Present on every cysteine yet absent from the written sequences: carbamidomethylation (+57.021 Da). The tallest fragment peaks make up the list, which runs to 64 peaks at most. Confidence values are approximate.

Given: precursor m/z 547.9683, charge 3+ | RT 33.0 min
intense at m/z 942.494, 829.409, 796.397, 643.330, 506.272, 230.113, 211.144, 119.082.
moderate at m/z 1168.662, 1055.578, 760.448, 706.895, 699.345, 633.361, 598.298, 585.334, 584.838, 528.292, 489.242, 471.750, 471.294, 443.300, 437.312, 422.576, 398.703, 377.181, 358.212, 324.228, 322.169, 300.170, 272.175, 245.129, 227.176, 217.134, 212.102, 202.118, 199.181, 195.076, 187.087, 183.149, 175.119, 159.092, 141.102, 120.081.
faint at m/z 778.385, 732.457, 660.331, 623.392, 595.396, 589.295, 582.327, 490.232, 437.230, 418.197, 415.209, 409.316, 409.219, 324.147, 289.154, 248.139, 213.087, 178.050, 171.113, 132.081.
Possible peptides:
  TQFPLILWHPYAR (99%)
Mods: none; Molecular formula: C81H116N20O17; Calculated mass: 1640.8827 Da; Explained intensity: 70%; Backbone bonds with an ion: 10 of 12; From protein: Protein Niban 2 (NIBAN2, Q96TA1); Position in protein: 156-168; Taxon: Homo sapiens; Measured neutral mass: 1640.883 Da
Fragment annotation:
- F immonium, 120.08
- W immonium, 159.09
- y1+, 175.12
- internal PL-CO, 183.15
- internal LI-CO, 199.18
- a2+, 202.12
- internal PL, 211.14
- b2-H2O+, 212.10
- b2-NH3+, 213.09
- internal LI, 227.18
- b2+, 230.11
- y4-NH3++, 245.13
- internal LW-CO, 272.18
- internal LW, 300.17
- y5++, 322.17
- internal WH, 324.15
- internal PLI, 324.23
- internal FPL, 358.21
- b3+, 377.18
- y3+, 409.22
- y6++, 415.21
- y10+++, 422.58
- internal LWH, 437.23
- internal PLIL, 437.31
- internal FPLI, 471.29
- y7++, 471.75
- y4-NH3+, 489.24
- y4+, 506.27
- y8++, 528.29
- y9++, 584.84
- y9++ 13C, 585.33
- internal PLILW, 623.39
- y10++, 633.36
- y5+, 643.33
- y11++, 706.90
- internal PLILWH, 760.45
- y6+, 829.41
- y7+, 942.49
- y8+, 1055.58
- y9+, 1168.66

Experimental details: The biological material was derived from Homo sapiens. Conditions of this sample: run type: fraction series; strain: MHCC97H; material: cells; health: hepatocellular carcinoma; method: Q Exactive, data-dependent LC-MS/MS; fraction: fraction 22. Precursors were fragmented using HCD.